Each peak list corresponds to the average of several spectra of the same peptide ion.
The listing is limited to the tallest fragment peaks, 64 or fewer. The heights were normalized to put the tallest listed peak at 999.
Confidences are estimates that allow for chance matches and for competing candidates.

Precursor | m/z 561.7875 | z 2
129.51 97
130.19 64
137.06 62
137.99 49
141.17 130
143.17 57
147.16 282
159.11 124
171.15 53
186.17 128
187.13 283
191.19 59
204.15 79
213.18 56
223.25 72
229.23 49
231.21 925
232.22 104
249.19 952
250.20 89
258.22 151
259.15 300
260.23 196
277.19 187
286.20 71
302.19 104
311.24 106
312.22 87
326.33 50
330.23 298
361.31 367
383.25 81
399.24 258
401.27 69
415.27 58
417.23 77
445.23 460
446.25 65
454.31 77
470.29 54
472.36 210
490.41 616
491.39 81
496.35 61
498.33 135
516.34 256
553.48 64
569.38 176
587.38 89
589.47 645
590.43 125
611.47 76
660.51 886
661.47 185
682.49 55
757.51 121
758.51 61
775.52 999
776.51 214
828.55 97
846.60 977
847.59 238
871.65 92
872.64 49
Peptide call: EFADAVETIK
Confidence: very strong, 99%
Not ruled out: none in contention
Modifications: none; Chemical formula: C50H79N11O18; Matched intensity: 64%; Bond coverage: 7 of 9
Peak annotations:
129.51 97 unassigned
130.19 64 y1-17
137.06 62 unassigned
137.99 49 unassigned
141.17 130 unassigned
143.17 57 unassigned
147.16 282 y1
159.11 124 unassigned
171.15 53 unassigned
186.17 128 unassigned
187.13 283 unassigned
191.19 59 unassigned
204.15 79 unassigned
213.18 56 unassigned
223.25 72 unassigned
229.23 49 unassigned
231.21 925 unassigned
232.22 104 unassigned
249.19 952 a2
250.20 89 unassigned
258.22 151 unassigned
259.15 300 b2-18
260.23 196 unassigned
277.19 187 b2
286.20 71 unassigned
302.19 104 unassigned
311.24 106 unassigned
312.22 87 unassigned
326.33 50 unassigned
330.23 298 b3-18
361.31 367 y3
383.25 81 unassigned
399.24 258 unassigned
401.27 69 unassigned
415.27 58 unassigned
417.23 77 unassigned
445.23 460 b4-18
446.25 65 unassigned
454.31 77 unassigned
470.29 54 unassigned
472.36 210 y4-18
490.41 616 y4
491.39 81 y4 iso1
496.35 61 unassigned
498.33 135 unassigned
516.34 256 b5-18
553.48 64 unassigned
569.38 176 unassigned
587.38 89 unassigned
589.47 645 y5
590.43 125 y5 iso1
611.47 76 unassigned
660.51 886 y6
661.47 185 y6 iso1
682.49 55 unassigned
757.51 121 y7-18
758.51 61 unassigned
775.52 999 y7
776.51 214 y7 iso1
828.55 97 y8-18
846.60 977 y8
847.59 238 y8 iso1
871.65 92 unassigned
872.64 49 unassigned

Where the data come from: Biological source: Zea mays. Fragmented using HCD. Fragment m/z values are accurate only to about 0.5.